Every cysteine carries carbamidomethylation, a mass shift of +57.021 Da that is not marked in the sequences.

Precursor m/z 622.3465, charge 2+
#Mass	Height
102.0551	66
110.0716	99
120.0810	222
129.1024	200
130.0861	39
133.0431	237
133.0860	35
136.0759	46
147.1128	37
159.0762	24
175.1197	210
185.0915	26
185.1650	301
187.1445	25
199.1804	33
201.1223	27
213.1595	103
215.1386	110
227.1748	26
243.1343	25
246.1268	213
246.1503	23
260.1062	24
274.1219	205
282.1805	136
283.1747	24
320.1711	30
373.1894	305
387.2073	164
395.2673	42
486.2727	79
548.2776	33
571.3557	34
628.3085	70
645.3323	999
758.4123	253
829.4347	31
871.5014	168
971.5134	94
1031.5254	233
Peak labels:
645.3323: y6+
373.1894: b3+
185.1650: a2+
758.4123: y7+
133.0431: immonium C(cam)
1031.5254: y9+
246.1268: internal CL-CO
175.1197: y1+
274.1219: internal CL
871.5014: y8+
387.2073: internal CLL
213.1595: b2+
486.2727: b4+
628.3085: y6-NH3+
199.1804: internal LL-CO
548.2776: y5+
227.1748: internal LL
185.0915: internal PS
260.1062: internal VC
Potential peptides:
* LVCLLPSSQAR	0.99
Chemical formula: C53H94N16O16S
Mass error: +2.4 ppm
Share of listed intensity explained: 73%
Source protein: Meiosis regulator and mRNA stability factor 1 (MARF1, Q9Y4F3)
Residues: 934-944
Neutral mass: 1242.678 Da

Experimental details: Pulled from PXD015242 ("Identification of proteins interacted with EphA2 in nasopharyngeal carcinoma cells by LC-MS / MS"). The sample comes from Homo sapiens. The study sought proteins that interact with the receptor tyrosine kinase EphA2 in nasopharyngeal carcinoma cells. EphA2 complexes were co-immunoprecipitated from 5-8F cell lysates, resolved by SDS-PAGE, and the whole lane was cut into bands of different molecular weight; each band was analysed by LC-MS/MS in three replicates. The sample: strain: 5-8F nasopharyngeal carcinoma cell line; material: cell lysate; health: nasopharyngeal carcinoma; extract: anti-EphA2 co-immunoprecipitate, SDS-PAGE in-gel tryptic digest. Proteolytic enzyme: trypsin. These are HCD spectra acquired on Q Exactive.